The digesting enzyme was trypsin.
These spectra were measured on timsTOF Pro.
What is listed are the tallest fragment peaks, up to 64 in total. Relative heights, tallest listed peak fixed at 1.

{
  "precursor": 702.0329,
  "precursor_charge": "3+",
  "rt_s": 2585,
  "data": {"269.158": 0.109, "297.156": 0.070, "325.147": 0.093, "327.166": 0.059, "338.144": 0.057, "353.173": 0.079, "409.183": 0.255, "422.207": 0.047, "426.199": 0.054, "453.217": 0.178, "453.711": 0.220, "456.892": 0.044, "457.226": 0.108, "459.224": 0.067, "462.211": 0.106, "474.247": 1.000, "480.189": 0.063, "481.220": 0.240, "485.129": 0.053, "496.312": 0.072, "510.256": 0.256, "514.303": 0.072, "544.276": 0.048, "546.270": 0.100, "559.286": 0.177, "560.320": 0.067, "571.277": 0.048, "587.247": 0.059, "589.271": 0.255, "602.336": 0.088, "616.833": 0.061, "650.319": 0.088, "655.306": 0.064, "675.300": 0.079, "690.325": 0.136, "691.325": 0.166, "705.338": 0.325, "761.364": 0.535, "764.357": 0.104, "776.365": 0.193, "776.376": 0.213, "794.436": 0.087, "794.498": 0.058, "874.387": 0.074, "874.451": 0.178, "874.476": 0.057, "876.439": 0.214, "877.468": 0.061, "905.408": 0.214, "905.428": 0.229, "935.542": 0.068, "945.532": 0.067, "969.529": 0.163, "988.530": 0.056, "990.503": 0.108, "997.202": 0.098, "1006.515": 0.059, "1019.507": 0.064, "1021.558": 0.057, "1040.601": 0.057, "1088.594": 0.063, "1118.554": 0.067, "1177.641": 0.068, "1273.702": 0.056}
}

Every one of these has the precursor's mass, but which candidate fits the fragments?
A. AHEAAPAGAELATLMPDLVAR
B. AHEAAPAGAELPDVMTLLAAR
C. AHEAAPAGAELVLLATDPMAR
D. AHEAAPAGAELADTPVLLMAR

Candidate C, AHEAAPAGAELVLLATDPMAR. b and y ions matched to peaks: 7 for A, 7 for B, 13 for C and 7 for D.

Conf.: almost certain
Labelled peaks:
mz,ion
474.247,y4
589.271,y5
690.325,y6
761.364,y7
874.451,y8
338.144,b3
409.183,b4
705.338,b8
353.173,b8^2
776.365,b9
905.408,b10
453.217,b10^2
559.286,b12^2
457.226,y4-17
969.529,y9-18
462.211,b5-18
297.156,int APAG
426.199,int PAGAE